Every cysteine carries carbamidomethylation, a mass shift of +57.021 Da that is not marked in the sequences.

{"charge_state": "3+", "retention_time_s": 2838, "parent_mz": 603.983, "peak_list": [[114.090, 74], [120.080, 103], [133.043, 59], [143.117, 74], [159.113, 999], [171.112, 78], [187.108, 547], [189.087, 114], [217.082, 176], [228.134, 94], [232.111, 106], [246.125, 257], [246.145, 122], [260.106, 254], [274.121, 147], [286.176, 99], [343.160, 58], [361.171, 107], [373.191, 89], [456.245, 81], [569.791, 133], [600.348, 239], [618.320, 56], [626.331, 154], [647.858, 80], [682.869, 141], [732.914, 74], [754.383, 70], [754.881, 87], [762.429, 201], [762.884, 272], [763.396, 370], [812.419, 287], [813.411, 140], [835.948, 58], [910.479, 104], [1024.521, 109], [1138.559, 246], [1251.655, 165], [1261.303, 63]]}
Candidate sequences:
- SVVCLLNNFYPREAK: 0.99
PTMs: only the fixed ones | Elemental formula: C81H128N22O23S | Bond coverage: 8 of 14 | Neutral mass: 1808.927 Da
Identified fragments:
| m/z | ion |
|---|---|
| 600.348 | y(5) |
| 910.479 | y(7) |
| 1024.521 | y(8) |
| 1138.559 | y(9) |
| 569.791 | y(9)²⁺ |
| 1251.655 | y(10) |
| 626.331 | y(10)²⁺ |
| 682.869 | y(11)²⁺ |
| 762.884 | y(12)²⁺ |
| 812.419 | y(13)²⁺ |
| 187.108 | b(2) |
| 286.176 | b(3) |
| 159.113 | a(2) |
| 228.134 | internal LN |
| 232.111 | internal VC-CO |
| 246.125 | internal CL-CO |
| 260.106 | internal VC |
| 274.121 | internal CL |
| 373.191 | internal VCL |
| 120.080 | immonium F |
| 133.043 | immonium C(cam) |

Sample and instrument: The sample derives from Homo sapiens. Acquired with HCD fragmentation.